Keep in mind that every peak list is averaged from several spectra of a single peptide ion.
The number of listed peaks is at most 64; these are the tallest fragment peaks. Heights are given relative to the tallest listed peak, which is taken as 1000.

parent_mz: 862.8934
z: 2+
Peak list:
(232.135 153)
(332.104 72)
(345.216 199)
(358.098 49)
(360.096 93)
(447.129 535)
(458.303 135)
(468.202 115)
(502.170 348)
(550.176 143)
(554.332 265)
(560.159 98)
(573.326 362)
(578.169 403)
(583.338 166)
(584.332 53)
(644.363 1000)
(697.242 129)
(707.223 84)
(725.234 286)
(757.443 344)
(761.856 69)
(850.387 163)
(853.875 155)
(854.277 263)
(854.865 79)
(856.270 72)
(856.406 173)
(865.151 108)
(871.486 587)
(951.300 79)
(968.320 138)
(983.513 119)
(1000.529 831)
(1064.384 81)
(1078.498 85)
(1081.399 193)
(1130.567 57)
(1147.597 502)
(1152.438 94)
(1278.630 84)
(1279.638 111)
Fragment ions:
- y2 +GR, 232.135
- y3 +I, 345.216
- y4 +I, 458.303
- y5 +D, 573.326
- y6 +A, 644.363
- y7 +I, 757.443
- y8 +N, 871.486
- y9 +E, 1000.529
- y10 +F, 1147.597
- y11 +M, 1278.630
- y13^2+ +ED, 761.856
- b3 +SDE, 332.104
- b4 +D, 447.129
- b5 +M, 578.169
- b6 +F, 725.234
- b7 +E, 854.277
- b8 +N, 968.320
- b9 +I, 1081.399
- b10 +A, 1152.438
- y9-NH3, 983.513
- y10-NH3, 1130.567
- b5-H2O, 560.159
- b6-H2O, 707.223
- b8-NH3, 951.300
- b9-NH3, 1064.384
- a5, 550.176
- a6, 697.242
- precursor-H2O^2+, 853.875
- internal-DED, 360.096
- y11 isotope, 1279.638
First choice: SDEDMFENIADIIGR
Confidence: 99%
Residues whose order the peaks leave open: S1-D2, G14-R15

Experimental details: This sample is of Zea mays origin. Fragmentation mode: CID.